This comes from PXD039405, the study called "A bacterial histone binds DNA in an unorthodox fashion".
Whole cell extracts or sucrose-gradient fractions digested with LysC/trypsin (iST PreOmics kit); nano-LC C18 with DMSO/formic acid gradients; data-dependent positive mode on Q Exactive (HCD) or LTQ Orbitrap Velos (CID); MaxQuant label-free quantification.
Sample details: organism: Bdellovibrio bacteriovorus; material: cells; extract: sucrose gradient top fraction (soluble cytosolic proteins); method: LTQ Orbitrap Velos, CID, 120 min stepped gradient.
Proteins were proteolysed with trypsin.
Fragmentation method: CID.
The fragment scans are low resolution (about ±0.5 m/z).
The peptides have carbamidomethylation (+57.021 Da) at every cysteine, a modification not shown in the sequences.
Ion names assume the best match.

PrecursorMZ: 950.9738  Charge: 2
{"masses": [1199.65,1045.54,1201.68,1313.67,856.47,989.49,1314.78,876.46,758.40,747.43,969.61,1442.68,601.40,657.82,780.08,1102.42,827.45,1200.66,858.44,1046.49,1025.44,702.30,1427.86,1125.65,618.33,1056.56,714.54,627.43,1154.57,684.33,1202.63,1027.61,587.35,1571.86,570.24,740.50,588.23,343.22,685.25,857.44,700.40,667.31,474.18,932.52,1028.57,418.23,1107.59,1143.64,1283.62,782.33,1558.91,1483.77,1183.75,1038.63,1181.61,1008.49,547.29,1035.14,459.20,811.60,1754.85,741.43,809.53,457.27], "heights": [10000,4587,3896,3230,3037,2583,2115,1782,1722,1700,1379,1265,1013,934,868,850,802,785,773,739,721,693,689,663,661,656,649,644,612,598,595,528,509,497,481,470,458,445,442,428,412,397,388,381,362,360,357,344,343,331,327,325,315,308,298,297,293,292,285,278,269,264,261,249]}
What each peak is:
y4	418.23
y5	547.29
y6	618.33
y7	747.43
y8	876.46
y9	989.49
y10	1102.42
y11	1199.65
y12	1313.67
y12^2	657.82
y13	1442.68
y14	1571.86
b4	459.20
b5	588.23
b6	702.30
b9	1025.44
b10	1154.57
b11	1283.62
b13	1483.77
b16	1754.85
y6-NH3	601.40
y8-H2O	858.44
y11-H2O	1181.61
b5-H2O	570.24
b6-H2O	684.33
b7-NH3	782.33
b9-NH3	1008.49
y11 M+1	1200.66
y12 M+1	1314.78
Assignment: SELEENPILEEAESALK
Probability correct: 0.99
Chemical formula: C81H133N19O33
Calculated monoisotopic mass: 1899.9313 Da
Share of listed intensity explained: 55%
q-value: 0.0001
Species: Bdellovibrio bacteriovorus
Observed mass: 1899.933 Da